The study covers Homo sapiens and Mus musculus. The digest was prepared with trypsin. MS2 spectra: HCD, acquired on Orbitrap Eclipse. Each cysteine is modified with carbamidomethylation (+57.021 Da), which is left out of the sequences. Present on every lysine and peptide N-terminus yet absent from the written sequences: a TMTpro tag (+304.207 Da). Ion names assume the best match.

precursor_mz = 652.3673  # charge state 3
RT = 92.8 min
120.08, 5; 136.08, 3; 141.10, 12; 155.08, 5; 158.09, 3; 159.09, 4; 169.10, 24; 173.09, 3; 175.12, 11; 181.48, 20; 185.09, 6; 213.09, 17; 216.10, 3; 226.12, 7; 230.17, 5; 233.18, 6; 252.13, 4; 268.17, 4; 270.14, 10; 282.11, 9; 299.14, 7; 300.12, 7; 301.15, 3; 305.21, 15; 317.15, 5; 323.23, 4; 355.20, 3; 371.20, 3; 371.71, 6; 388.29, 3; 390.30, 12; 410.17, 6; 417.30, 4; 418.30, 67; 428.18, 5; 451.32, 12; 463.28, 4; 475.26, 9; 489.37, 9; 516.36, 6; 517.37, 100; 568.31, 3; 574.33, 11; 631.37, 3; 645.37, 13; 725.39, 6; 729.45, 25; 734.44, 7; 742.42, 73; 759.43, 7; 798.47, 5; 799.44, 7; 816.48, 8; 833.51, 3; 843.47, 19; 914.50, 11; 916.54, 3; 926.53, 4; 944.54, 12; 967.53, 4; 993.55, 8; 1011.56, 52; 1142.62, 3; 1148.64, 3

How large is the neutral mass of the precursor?
1954.080 Da, calculated as (m/z − 1.00728) × 3.

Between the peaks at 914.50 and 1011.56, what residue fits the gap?
Measured gap 97.06 versus residue mass 97.05: a match to proline (P).

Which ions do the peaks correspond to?
141.10 is internal PA-CO; 155.08 is internal AT-H2O; 158.09 is y(1)-NH3; 169.10 is internal PA; 173.09 is internal AT; 175.12 is y(1); 185.09 is internal PD-CO; 213.09 is internal PD; 216.10 is internal SQ; 226.12 is internal QP; 252.13 is internal PAT-H2O; 268.17 is internal PAV; 270.14 is internal PAT; 282.11 is internal PDS-H2O; 300.12 is internal PDS; 301.15 is internal VSN; 305.21 is whole tag; 355.20 is internal PAVS; 371.20 is y(3)-NH3; 371.71 is y(7)^2+; 390.30 is a(1); 418.30 is b(1); 428.18 is internal PDSQ; 475.26 is y(4); 489.37 is a(2); 517.37 is b(2); 568.31 is internal PAVSNV; 574.33 is y(5); 645.37 is y(6); 725.39 is y(7)-NH3; 729.45 is b(4); 742.42 is y(7); 798.47 is b(5)-H2O; 816.48 is b(5); 843.47 is y(8); 914.50 is y(9); 916.54 is a(6); 926.53 is b(6)-H2O; 944.54 is b(6); 993.55 is y(10)-H2O; 1011.56 is y(10)

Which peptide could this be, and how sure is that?
LVPDSQPATPAVSNVR - very high, 99%

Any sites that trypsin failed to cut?
No site was missed.

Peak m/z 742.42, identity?
The signal at m/z 742.42 is annotated y(7): the last 7 residues (PAVSNVR), charge 1+.